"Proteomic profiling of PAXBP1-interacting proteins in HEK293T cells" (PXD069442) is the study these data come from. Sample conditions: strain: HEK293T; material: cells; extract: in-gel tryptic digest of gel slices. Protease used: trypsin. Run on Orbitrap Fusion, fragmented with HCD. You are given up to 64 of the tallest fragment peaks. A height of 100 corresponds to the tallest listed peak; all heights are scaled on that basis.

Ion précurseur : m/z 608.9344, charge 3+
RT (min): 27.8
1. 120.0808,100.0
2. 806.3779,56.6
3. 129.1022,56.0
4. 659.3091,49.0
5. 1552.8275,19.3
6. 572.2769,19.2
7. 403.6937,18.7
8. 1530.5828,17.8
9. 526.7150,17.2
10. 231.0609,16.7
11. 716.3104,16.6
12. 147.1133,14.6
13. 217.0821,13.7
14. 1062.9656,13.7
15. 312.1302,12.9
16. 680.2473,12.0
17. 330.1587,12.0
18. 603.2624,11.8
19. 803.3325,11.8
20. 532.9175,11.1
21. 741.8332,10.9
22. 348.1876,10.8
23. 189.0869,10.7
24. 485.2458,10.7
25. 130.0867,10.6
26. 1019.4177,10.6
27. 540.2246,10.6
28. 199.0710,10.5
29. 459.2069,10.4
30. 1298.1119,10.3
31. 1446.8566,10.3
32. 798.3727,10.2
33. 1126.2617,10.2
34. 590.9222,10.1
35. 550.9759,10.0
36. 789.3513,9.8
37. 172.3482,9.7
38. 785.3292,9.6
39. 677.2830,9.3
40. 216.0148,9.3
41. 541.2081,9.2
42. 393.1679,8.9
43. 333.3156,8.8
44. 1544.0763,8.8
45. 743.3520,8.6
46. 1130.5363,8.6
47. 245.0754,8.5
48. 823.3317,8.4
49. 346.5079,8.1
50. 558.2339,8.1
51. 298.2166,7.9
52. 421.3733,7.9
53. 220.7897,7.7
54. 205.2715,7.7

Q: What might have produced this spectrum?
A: DDIKDESSEFSSHSNK, firm

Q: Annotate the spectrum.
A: {"120.0808": "immonium F", "806.3779": "y7", "129.1022": "y1-H2O", "659.3091": "y6", "572.2769": "y5", "403.6937": "y7(2+)", "231.0609": "b2", "716.3104": "b6", "147.1133": "y1", "217.0821": "internal ES", "312.1302": "internal SSH", "330.1587": "y6(2+)", "603.2624": "parent-NH3(3+)", "803.3325": "b7", "348.1876": "y3", "189.0869": "internal ES-CO", "485.2458": "y4", "130.0867": "y1-NH3", "1019.4177": "b9", "199.0710": "internal ES-H2O", "459.2069": "y8-H2O(2+)", "789.3513": "y7-NH3", "785.3292": "b7-H2O", "677.2830": "y12(2+)", "393.1679": "b7-H2O(2+)", "245.0754": "internal DE"}

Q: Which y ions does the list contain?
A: y1, y3, y4, y5, y6, y7 and y12.

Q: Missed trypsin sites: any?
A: 1; cleavage was missed after K4.